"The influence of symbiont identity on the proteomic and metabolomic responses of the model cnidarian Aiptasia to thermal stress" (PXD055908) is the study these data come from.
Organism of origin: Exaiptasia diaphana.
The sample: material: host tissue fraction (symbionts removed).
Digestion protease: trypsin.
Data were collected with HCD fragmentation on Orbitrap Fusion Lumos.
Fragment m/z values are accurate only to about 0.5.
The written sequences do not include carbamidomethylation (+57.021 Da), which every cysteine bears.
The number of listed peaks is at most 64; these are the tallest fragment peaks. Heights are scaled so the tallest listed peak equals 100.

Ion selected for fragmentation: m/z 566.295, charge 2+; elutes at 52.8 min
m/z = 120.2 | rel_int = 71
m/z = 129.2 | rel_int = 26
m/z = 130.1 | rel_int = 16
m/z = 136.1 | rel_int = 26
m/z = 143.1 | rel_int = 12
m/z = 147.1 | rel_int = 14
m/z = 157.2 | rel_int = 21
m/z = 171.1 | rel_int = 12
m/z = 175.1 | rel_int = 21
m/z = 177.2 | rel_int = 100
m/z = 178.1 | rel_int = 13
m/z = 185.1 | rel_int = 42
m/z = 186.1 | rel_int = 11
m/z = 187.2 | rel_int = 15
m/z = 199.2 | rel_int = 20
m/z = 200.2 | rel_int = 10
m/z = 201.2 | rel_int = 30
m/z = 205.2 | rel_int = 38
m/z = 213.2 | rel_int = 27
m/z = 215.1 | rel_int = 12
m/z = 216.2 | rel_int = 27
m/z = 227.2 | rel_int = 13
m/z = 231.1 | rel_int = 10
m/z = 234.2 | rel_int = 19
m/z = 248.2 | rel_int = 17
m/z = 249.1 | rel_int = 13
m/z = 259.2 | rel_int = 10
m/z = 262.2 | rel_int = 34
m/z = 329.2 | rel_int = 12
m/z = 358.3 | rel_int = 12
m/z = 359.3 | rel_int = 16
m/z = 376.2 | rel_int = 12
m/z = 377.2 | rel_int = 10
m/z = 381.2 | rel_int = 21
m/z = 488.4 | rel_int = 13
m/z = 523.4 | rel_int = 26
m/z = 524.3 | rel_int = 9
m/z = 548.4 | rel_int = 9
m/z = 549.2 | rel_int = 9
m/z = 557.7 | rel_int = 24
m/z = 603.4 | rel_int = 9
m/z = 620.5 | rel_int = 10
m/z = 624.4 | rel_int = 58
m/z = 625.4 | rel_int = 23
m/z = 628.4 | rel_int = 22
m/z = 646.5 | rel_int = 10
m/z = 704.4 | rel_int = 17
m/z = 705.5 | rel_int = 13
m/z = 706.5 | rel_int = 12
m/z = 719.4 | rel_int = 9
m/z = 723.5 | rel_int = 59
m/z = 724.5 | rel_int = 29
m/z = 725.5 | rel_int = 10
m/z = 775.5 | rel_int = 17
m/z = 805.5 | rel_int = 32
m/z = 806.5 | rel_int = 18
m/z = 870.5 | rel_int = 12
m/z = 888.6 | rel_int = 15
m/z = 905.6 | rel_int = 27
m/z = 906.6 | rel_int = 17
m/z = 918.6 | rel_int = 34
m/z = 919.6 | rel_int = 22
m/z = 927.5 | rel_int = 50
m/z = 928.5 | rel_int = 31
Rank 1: GFGFVTFQTK
ID confidence: confident, 99%
Modified residues: none | Molecular formula: C55H78N12O14 | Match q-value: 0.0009 | Source protein: RRM domain-containing protein (A0A913YGR6) | Taxon: Exaiptasia diaphana
Peaks accounted for: Imm-F (120.2), y1-H2O+ (129.2), y1+ (147.1), a2+ (177.2), b2-H2O+ (187.2), b2+ (205.2), a3+ (234.2), y2+ (248.2), b3+ (262.2), y3-H2O+ (358.3), y3-NH3+ (359.3), y3+ (376.2), a4+ (381.2), y4+ (523.4), y4+ M+1 (524.3), y5+ (624.4), y5+ M+1 (625.4), y6+ (723.5), y6+ M+1 (724.5), y7+ (870.5), y8+ (927.5), y8+ M+1 (928.5)